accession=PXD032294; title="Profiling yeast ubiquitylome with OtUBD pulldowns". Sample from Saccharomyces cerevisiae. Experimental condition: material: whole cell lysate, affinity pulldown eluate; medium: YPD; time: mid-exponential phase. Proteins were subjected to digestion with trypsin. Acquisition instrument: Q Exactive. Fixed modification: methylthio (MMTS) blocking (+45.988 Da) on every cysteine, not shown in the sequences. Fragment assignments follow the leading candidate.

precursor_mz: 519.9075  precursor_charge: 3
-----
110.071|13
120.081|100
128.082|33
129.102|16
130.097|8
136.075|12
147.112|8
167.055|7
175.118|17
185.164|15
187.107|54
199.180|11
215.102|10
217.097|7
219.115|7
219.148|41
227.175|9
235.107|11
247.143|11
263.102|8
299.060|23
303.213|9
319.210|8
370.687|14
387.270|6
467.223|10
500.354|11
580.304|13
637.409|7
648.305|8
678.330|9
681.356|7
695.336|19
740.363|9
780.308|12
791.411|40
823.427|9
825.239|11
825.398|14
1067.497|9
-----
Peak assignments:
- 175.12: y1 +R
- 467.22: y3 +YE
- 580.30: y4 +I
- 695.34: y5 +D
- 823.43: y6 +K
- 1067.50: y8 +DE
- 648.31: y10++ +VE
- 263.10: b2 +FD
- 235.11: a2
- 120.08: Imm-F
- 136.08: Imm-Y
Matches:
  FDVEDEKDIYER | 0.99
Modifications: none | Formula: C68H100N16O26 | Calculated monoisotopic mass: 1556.6995 Da | Mass error: +0.8 ppm | Share of listed intensity explained: 33% | Bond coverage: 7 of 11 | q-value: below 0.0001 | Protein: HSP70 co-chaperone SNL1 (SNL1, P40548) | Position in protein: 96-107 | Taxon: Saccharomyces cerevisiae | Order not fixed by the main ion series: F1-D2, V3-E4, D5-E6, Y10-E11